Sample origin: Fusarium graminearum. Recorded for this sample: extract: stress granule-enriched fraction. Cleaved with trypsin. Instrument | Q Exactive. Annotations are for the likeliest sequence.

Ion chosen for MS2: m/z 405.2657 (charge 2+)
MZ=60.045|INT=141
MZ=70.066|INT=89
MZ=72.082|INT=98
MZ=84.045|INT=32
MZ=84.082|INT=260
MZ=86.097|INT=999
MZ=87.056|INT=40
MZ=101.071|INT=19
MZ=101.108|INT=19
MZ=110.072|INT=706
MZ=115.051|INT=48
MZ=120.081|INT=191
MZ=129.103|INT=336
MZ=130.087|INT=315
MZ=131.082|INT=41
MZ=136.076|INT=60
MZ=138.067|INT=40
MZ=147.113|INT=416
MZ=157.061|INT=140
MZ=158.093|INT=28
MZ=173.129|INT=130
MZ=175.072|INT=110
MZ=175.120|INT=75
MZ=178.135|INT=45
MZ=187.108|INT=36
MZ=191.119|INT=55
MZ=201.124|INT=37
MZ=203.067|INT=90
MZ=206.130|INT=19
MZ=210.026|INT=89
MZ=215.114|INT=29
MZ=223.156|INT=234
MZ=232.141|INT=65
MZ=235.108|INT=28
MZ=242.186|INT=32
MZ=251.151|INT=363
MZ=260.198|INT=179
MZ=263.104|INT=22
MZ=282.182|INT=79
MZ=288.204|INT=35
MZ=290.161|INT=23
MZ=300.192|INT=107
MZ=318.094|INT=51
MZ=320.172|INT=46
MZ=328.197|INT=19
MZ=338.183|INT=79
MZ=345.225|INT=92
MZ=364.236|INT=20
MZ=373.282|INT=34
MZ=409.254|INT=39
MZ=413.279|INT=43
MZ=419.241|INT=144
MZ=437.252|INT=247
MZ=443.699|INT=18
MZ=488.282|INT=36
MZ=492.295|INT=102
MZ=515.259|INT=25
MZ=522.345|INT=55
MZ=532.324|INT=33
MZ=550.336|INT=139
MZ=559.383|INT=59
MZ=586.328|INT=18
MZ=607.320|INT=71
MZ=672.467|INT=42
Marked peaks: y1 (147.113) | y2 (260.198) | y3 (373.282) | y5 (559.383) | y6 (672.467) | b2 (251.151) | b3 (338.183) | b4 (437.252) | b5 (550.336) | y1-H2O (129.103) | y1-NH3 (130.087) | y2-H2O (242.186) | b3-H2O (320.172) | b4-H2O (419.241) | b5-H2O (532.324) | a2 (223.156) | a4 (409.254) | a5 (522.345) | int. LS-CO (173.129) | int. SV (187.108) | int. LS (201.124) | int. LSV-H2O (282.182) | int. LSV (300.192) | int. LSVI (413.279) | immonium S (60.045) | immonium V (72.082) | immonium K-NH3 (84.082) | immonium L/I (86.097) | immonium K (101.108) | immonium H (110.072)
Call: HLSVILK
Confidence in the match: 99%
PTMs: none
Monoisotopic mass: 808.5171 Da
Mass error: -0.3 ppm
Share of listed intensity explained: 74%
Cleavages seen: 6 of 6
Source protein: ditrans,polycis-polyprenyl diphosphate synthase [(2E,6E)-farnesyldiphosphate specific] (FUG_LOCUS580529, A0A2H3G6X7)
Species: Gibberella zeae
Order not shown by the fragments: none